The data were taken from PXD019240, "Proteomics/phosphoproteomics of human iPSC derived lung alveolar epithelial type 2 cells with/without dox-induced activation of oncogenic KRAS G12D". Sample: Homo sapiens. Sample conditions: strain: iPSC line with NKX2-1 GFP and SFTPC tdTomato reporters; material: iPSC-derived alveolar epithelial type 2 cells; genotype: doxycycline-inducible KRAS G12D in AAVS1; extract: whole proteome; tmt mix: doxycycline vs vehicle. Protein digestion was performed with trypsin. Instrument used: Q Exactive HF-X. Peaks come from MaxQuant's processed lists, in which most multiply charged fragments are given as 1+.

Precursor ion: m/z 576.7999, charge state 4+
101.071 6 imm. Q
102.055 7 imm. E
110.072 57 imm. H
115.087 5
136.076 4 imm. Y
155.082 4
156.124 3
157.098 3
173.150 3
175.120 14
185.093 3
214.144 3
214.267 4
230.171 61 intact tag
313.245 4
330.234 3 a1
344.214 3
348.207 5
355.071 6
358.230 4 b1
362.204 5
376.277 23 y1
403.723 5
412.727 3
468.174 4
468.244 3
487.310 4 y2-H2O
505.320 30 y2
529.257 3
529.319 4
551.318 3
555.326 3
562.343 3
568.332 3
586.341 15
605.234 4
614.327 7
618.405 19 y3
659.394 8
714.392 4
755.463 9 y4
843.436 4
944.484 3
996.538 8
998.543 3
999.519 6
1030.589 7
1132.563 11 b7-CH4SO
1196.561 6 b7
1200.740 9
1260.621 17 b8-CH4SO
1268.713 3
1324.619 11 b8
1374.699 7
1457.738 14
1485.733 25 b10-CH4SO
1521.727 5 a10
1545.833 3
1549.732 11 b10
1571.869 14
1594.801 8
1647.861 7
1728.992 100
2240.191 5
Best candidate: [TMT6plex]-QM[Oxidation]EQYRDQPQHLEK[TMT6plex]
Estimated probability: 0.99
Elemental formula: C93[13C]8H160N26[15N]2O31S
Calculated mass: 2303.1734 Da
Precursor error: -1.3 ppm
Intensity explained: 48%
Cleavages seen: 7 of 13
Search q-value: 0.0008
Protein match: Pleckstrin homology domain-containing family A member 7 (PLEKHA7, Q6IQ23)
Measured neutral mass: 2303.170 Da
Residues whose order the peaks leave open: M2-D7, P9-Q10